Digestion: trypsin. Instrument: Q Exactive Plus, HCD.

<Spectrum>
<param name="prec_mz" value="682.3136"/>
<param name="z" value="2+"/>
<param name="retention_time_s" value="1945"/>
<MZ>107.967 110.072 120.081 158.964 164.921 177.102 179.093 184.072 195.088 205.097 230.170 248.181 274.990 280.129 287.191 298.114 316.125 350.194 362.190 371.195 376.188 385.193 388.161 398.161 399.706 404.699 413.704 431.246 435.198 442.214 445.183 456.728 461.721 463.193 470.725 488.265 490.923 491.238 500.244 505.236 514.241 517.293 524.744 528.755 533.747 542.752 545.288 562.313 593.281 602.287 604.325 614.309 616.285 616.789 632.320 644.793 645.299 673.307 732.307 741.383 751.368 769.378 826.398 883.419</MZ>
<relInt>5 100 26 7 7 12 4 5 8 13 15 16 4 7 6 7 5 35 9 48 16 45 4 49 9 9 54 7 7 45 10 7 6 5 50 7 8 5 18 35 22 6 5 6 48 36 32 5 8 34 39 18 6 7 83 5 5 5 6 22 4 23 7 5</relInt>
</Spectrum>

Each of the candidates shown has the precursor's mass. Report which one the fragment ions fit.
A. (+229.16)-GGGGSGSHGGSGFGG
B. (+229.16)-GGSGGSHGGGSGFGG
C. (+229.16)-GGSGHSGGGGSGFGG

B, sequence (+229.16)-GGSGGSHGGGSGFGG.

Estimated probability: 0.99
Ion assignments: H immonium (110.07), F immonium (120.08), int. GF-CO (177.10), int. HG (195.09), int. GF (205.10), intact tag (230.17), y3 (280.13), b1 (287.19), b7-H2O++ (376.19), b7++ (385.19), b8-H2O++ (404.70), b8++ (413.70), b3 (431.25), b9++ (442.21), b10-H2O++ (461.72), y6-H2O (463.19), b10++ (470.73), b4 (488.27), b11-H2O++ (505.24), b11++ (514.24), a5 (517.29), b12-H2O++ (533.75), b12++ (542.75), b5 (545.29), a6 (604.33), b6-H2O (614.31), b13++ (616.29), b13++ iso1 (616.79), b6 (632.32), b14++ (644.79), b14++ iso1 (645.30), parent-H2O++ (673.31), y9 (732.31), a7 (741.38), b7-H2O (751.37), b7 (769.38), b8 (826.40), b9 (883.42)